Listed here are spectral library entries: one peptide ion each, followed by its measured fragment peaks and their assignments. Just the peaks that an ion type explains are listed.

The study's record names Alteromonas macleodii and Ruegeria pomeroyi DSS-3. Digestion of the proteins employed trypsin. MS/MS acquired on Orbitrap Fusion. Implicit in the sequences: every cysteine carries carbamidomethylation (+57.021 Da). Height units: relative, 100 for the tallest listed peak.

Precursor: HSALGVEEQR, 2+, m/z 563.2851
158.092 <9> [y1-NH3] 175.119 <55> [y1] 197.103 <16> [a2] 207.087 <8> [b2-H2O]
225.098 <81> [b2] 278.124 <8> [b3-H2O] 286.151 <7> [y2-NH3] 296.135 <22> [b3]
303.177 <41> [y2] 409.218 <11> [b4] 432.221 <12> [y3] 554.281 <63> [precursor-H2O^2+]
561.263 <10> [y4] 660.330 <8> [y5] 717.350 <54> [y6] 830.437 <35> [y7]
901.473 <78> [y8] 970.499 <8> [y9-H2O] 988.504 <100> [y9]
Confidence: firm